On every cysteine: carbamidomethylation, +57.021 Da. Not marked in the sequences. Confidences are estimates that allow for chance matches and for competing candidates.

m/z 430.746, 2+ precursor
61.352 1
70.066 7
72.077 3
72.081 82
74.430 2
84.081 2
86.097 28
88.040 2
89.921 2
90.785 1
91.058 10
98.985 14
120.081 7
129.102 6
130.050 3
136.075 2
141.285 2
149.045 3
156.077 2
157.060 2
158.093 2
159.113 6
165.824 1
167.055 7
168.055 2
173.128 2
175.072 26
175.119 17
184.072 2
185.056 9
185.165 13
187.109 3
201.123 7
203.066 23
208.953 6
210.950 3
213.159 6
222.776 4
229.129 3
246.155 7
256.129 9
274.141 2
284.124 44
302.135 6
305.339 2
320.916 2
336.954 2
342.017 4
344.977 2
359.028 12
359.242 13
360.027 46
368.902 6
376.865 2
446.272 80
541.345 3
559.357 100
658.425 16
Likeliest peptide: DSVLSLAR
Certainty: 0.99
PTMs: none; Monoisotopic mass: 859.4763 Da; Intensity explained: 74%; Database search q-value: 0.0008; Protein: Branched-chain-amino-acid aminotransferase (BJF96_g2961, A0A2J8DJJ2); Order not fixed by the main ion series: D1-S2
Fragment annotation:
61.352 1 ?
70.066 7 ?
72.077 3 ?
72.081 82 imm(V)
74.430 2 ?
84.081 2 ?
86.097 28 imm(L/I)
88.040 2 a1
89.921 2 ?
90.785 1 ?
91.058 10 ?
98.985 14 ?
120.081 7 ?
129.102 6 ?
130.050 3 ?
136.075 2 ?
141.285 2 ?
149.045 3 ?
156.077 2 ?
157.060 2 ?
158.093 2 y1-NH3
159.113 6 int. SV-CO
165.824 1 ?
167.055 7 ?
168.055 2 ?
173.128 2 int. LS-CO
175.072 26 a2
175.119 17 y1
184.072 2 ?
185.056 9 b2-H2O
185.165 13 int. VL-CO
187.109 3 int. SV
201.123 7 int. LS
203.066 23 b2
208.953 6 ?
210.950 3 ?
213.159 6 int. VL
222.776 4 ?
229.129 3 y2-NH3
246.155 7 y2
256.129 9 ?
274.141 2 a3
284.124 44 b3-H2O
302.135 6 b3
305.339 2 ?
320.916 2 ?
336.954 2 ?
342.017 4 ?
344.977 2 ?
359.028 12 ?
359.242 13 y3
360.027 46 ?
368.902 6 ?
376.865 2 ?
446.272 80 y4
541.345 3 y5-H2O
559.357 100 y5
658.425 16 y6

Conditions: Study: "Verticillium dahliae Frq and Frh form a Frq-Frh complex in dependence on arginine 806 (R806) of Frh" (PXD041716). The biological source of the sample is Verticillium dahliae JR2. Recorded for this sample: strain: JR2; material: mycelium; medium: simulated xylem medium; time: 2 days; extract: GFP pull-down eluate. Proteins were subjected to digestion with trypsin. Tandem mass spectra were obtained on Q Exactive HF. Fragment peaks have been charge-reduced to 1+ wherever their charge could be determined.